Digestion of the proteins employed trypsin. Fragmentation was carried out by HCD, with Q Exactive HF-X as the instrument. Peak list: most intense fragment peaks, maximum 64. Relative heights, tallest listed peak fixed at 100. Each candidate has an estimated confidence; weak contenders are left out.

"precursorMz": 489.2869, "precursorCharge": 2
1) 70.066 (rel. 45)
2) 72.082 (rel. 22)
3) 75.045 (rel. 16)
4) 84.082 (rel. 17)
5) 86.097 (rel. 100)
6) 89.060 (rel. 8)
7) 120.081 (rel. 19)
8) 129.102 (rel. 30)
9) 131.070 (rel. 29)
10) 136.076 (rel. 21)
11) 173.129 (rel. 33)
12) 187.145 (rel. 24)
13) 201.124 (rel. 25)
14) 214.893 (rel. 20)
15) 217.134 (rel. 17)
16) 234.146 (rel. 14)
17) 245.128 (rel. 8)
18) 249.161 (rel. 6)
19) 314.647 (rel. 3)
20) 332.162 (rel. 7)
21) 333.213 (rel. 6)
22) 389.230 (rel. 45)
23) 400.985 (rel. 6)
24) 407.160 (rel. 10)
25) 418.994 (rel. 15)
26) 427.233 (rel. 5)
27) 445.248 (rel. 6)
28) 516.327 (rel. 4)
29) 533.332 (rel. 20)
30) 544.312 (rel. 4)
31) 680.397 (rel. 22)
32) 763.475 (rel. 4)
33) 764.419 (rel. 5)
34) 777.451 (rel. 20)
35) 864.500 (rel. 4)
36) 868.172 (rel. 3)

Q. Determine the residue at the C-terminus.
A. Lysine, i.e. K.

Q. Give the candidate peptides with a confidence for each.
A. LSPFSLVSK
How sure: confident

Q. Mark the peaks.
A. 234.15 [y(2) +SK] | 333.21 [y(3) +V] | 533.33 [y(5) +SL] | 680.40 [y(6) +F] | 777.45 [y(7) +P] | 389.23 [y(7)(2+)] | 201.12 [b(2) +LS] | 445.25 [b(4) +PF] | 129.10 [y(1)-18] | 427.23 [b(4)-18] | 173.13 [a(2)] | 217.13 [int PF-28] | 245.13 [int PF] | 332.16 [int SPF] | 544.31 [int PFSLV] | 70.07 [imm. P] | 72.08 [imm. V] | 84.08 [imm. K-17] | 86.10 [imm. L/I] | 120.08 [imm. F]

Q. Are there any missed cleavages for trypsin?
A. No missed sites.